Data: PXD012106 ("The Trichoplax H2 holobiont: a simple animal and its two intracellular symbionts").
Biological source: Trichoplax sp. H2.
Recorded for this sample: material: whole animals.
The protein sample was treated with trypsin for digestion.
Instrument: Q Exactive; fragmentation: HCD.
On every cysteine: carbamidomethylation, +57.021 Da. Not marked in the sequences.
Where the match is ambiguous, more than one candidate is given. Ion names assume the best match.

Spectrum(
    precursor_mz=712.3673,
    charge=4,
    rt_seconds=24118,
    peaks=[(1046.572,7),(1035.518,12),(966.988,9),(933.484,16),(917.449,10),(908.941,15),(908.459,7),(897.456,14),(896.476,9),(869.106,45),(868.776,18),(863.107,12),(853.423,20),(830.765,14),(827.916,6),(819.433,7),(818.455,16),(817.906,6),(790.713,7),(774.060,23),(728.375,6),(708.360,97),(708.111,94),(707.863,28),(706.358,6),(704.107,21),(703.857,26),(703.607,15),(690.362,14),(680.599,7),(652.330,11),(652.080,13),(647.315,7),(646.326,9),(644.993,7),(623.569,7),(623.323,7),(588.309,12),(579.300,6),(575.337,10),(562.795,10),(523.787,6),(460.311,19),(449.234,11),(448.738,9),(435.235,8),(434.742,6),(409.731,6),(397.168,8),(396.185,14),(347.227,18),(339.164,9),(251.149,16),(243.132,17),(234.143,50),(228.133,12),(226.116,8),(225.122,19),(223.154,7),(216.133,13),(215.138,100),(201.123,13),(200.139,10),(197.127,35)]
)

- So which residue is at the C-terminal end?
  Lysine, K.

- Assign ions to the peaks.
  y2 +SK = 234.143, y3 +L = 347.227, y4 +I = 460.311, y5 +D = 575.337, y6 +D = 690.362, y7 +K = 818.455, y7++ = 409.731, y8 +D = 933.484, y9 +L = 1046.572, y9++ = 523.787, y10++ +E = 588.309, y14++ = 817.906, y15++ +A = 853.423, y16++ +Q = 917.449, y17++ +V = 966.988, y17+++ = 644.993, y18++ +H = 1035.518, y19+++ +L = 728.375, y20+++ +H = 774.060, y22+++ +GI = 830.765, y22++++ = 623.323, y23+++ +N = 868.776, b2 +EL = 243.132, y2-H2O = 216.133, y10-H2O++ = 579.300, y16-NH3++ = 908.941, b2-H2O = 225.122, b3-H2O = 339.164, b4-H2O = 396.185, b4-NH3 = 397.168, b6-H2O = 646.326, b6-NH3 = 647.315, b8-H2O = 896.476, b8-NH3 = 897.456, b8-H2O++ = 448.738, b8-NH3++ = 449.234, b10-NH3++ = 562.795, b15-NH3++ = 827.916, a2 = 215.138, precursor-H2O++++ = 707.863, precursor-NH3++++ = 708.111, internal-LN-CO = 200.139, internal-LS = 201.123, internal-IH-CO = 223.154, internal-LN = 228.133, internal-IH = 251.149, y22++++ 13C = 623.569, precursor-NH3++++ 13C = 708.360, y23+++ 13C = 869.106

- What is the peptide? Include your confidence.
  ELNGIHLHVQATDKDELDKDDILSK [99%]